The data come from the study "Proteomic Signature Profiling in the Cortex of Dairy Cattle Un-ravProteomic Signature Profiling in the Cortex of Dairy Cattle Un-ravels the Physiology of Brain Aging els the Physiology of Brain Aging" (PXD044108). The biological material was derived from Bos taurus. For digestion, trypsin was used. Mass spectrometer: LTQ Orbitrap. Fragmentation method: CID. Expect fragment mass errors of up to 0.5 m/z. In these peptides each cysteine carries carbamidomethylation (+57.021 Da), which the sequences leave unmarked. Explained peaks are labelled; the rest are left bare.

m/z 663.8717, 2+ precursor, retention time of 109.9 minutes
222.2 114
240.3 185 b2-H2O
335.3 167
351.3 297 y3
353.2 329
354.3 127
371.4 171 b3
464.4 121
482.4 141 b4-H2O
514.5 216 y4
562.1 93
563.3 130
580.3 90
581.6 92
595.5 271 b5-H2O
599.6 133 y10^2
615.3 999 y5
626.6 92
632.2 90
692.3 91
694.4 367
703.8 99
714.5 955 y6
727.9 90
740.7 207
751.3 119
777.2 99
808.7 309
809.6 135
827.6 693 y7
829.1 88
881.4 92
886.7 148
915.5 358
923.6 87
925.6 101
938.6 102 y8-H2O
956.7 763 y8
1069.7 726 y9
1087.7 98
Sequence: EKIELVTYFGK
Confidence: very high, 99%
Mods: none
Elemental formula: C63H99N13O18
Monoisotopic mass: 1325.7231 Da
Explained intensity: 59%
Cleavages seen: 8 of 10
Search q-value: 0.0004
Protein match: 2',3'-cyclic-nucleotide 3'-phosphodiesterase (CNP, P06623)
Location: 213-223
Taxon: Bos taurus
Order not shown by the fragments: F9-K11